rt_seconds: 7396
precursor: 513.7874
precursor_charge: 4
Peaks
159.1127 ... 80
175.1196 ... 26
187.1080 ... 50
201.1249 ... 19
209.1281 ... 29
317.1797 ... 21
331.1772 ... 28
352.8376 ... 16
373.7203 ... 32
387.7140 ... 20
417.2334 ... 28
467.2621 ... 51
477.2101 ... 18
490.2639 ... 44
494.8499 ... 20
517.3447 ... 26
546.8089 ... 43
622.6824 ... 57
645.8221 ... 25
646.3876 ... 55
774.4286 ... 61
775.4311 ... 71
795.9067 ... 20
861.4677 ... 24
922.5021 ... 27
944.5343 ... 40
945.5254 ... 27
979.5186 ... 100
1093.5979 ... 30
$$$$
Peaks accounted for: a2 = 159.11 | b2 = 187.11 | y15++++ = 467.26 | y8++ = 490.26 | y4 = 517.34 | y9++ = 546.81 | y15+++ = 622.68 | y5 = 646.39 | int PYRFPI = 774.43 | y6 = 775.43 | y7 = 922.50 | y8 = 979.52
Candidate: VSPYRFPIIGFEETIRK
Certainty: fairly confident
Not ruled out: none in contention
Molecular formula: C97H150N24O25 | Calculated mass: 2051.1204 Da | Precursor mass error: +0.0 ppm | Explained intensity: 61% | Backbone bonds with an ion: 7 of 16 | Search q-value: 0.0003 | Protein's organism: Aquifex aeolicus

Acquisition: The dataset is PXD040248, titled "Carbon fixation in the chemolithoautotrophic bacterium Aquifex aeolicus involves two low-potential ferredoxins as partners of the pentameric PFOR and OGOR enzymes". The sample comes from Aquifex aeolicus. Recorded for this sample: strain: VF5; material: cells; medium: SME mineral medium with H2/CO2 and thiosulfate; time: late exponential phase; extract: soluble fraction. The protein sample was treated with trypsin for digestion. Spectra from Q Exactive, fragmentation method HCD.